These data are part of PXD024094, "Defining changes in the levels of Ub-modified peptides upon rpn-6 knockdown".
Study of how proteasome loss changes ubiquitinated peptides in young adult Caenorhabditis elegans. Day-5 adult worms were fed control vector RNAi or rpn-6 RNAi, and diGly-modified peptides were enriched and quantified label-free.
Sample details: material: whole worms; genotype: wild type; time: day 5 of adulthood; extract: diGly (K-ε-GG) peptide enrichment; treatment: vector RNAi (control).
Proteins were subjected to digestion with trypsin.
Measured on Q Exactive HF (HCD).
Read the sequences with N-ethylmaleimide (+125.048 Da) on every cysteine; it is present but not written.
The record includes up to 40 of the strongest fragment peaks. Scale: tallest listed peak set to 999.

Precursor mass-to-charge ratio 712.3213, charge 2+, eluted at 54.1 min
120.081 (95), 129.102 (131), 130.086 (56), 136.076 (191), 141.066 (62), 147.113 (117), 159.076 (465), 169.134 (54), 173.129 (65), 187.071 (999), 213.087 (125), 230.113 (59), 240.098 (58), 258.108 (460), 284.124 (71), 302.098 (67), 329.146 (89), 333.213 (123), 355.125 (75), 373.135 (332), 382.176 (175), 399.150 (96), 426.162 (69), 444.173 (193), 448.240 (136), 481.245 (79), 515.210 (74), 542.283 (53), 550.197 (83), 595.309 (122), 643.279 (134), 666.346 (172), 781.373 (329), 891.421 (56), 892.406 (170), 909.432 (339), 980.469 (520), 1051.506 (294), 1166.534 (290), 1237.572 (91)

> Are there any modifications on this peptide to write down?
Negative.

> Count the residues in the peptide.
Its length is 14 residues.

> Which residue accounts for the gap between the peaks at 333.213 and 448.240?
The residue mass of aspartate (D) is 115.027, which matches the gap of 115.027.

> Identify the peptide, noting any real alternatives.
#1 DAADAAQDAFDSVK (0.99)

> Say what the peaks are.
immonium F at 120.081, y1-H2O at 129.102, y1-NH3 at 130.086, y1 at 147.113, a2 at 159.076, b2 at 187.071, a3 at 230.113, b3-H2O at 240.098, b3 at 258.108, int AADA at 329.146, y3 at 333.213, b4-H2O at 355.125, b4 at 373.135, b5-H2O at 426.162, b5 at 444.173, y4 at 448.240, b6 at 515.210, y5 at 595.309, y6 at 666.346, y7 at 781.373, y8-H2O at 891.421, y8-NH3 at 892.406, y8 at 909.432, y9 at 980.469, y10 at 1051.506, y11 at 1166.534, y12 at 1237.572

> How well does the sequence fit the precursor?
m/z (calc) = 712.3204; error = +1.2 ppm.

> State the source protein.
Plant Late Embryo Abundant (LEA) related (lea-1, H2FLL1), residues 823 to 836.

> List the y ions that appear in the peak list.
y1, y3, y4, y5, y6, y7, y8, y9, y10, y11 and y12.